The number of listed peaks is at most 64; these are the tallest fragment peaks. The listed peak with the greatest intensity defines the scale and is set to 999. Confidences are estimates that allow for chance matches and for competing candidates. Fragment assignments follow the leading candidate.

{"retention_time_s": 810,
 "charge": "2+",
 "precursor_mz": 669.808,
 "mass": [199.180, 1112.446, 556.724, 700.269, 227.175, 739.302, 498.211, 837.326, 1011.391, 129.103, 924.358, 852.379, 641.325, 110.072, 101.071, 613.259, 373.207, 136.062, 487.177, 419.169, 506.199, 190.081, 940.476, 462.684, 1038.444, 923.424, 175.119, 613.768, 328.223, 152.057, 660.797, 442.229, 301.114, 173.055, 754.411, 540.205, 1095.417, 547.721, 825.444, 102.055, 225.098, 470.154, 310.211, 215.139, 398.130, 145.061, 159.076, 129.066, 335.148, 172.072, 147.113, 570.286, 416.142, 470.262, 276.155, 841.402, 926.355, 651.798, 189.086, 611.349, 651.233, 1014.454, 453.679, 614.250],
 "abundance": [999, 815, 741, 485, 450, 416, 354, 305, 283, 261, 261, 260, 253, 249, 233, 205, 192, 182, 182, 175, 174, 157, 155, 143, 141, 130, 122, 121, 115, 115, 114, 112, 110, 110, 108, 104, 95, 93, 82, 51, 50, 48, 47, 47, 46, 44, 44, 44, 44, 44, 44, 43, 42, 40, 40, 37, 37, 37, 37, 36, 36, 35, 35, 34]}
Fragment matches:
y1 175.119
y2 335.148
y3 498.211
y5 700.269
y6 837.326
y6++ 419.169
y7 924.358
y7++ 462.684
y8 1011.391
y8++ 506.199
y9 1112.446
y9++ 556.724
y10++ 613.259
b2 227.175
b3 328.223
b8 841.402
y7-H2O++ 453.679
y9-NH3 1095.417
y9-H2O++ 547.721
b3-H2O 310.211
a2 199.180
parent-H2O++ 660.797
internal TS 189.086
internal IT 215.139
internal SH 225.098
H immonium 110.072
Top hit: LITSSHSDYC(+57.02)R 0.99
Modified residues: carbamidomethylation on C10 | Formula: C55H87N17O20S | Protein match: 5'-nucleotidase domain-containing protein 1 (NT5DC1, Q5TFE4) | Organism: Homo sapiens | Measured neutral mass: 1337.601 Da

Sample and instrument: Sample species: Homo sapiens. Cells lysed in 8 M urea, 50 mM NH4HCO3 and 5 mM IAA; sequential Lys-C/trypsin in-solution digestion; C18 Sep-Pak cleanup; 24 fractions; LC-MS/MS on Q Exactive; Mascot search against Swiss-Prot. The sample: run type: fraction series; strain: Hep3B; material: cells; health: hepatocellular carcinoma; method: Q Exactive, data-dependent LC-MS/MS; fraction: fraction 2. Which fragmentation method? HCD.